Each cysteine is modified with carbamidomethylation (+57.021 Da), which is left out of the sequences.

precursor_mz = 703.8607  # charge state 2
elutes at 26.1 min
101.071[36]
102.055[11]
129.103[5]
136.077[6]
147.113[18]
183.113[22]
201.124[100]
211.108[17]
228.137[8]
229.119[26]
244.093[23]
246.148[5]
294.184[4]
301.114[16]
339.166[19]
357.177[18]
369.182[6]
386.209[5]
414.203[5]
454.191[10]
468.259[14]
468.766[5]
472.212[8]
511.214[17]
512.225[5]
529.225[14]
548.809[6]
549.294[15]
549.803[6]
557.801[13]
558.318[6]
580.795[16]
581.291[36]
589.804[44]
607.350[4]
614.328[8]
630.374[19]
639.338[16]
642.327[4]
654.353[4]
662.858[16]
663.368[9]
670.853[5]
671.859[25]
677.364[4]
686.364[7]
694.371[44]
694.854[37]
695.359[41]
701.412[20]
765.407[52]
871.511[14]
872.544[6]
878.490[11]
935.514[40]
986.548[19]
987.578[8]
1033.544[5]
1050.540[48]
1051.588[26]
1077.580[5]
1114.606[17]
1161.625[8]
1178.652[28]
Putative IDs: {"EVQDGIAPRM[Oxidation]FK": "99%"}
Mods: oxidation on M10; Theoretical neutral mass: 1405.7024 Da; Error: +3.2 ppm; Bonds covered: 9 of 11; From protein: Ubiquitin carboxyl-terminal hydrolase 5 (USP5, P45974)
Peaks accounted for: imm. Q = 101.07, a1+ = 102.06, y1-H2O+ = 129.10, y1+ = 147.11, a2+ = 201.12, b2-H2O+ = 211.11, internal-VQ = 228.14, b2+ = 229.12, internal-QD = 244.09, y2+ = 294.18, internal-QDG = 301.11, b3-H2O+ = 339.17, b3+ = 357.18, b4-H2O+ = 454.19, y8++ = 468.26, b5-H2O+ = 511.21, b5+ = 529.23, y10-CH4SO++ = 557.80, y10-H2O++ = 580.80, y10-NH3++ = 581.29, y10++ = 589.80, y5-CH4SO+ = 630.37, y11++ = 639.34, precursor-CH4SO++ = 671.86, y5+ = 694.37, precursor-H2O++ = 694.85, precursor-H2O++ 13C = 695.36, y6-CH4SO+ = 701.41, y6+ = 765.41, y8-CH4SO+ = 871.51, y7+ = 878.49, y8+ = 935.51, y9-CH4SO+ = 986.55, y9+ = 1050.54, y10-CH4SO+ = 1114.61

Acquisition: Taxon: Homo sapiens. Digestion enzyme: trypsin. The technique used to fragment the peptides was HCD.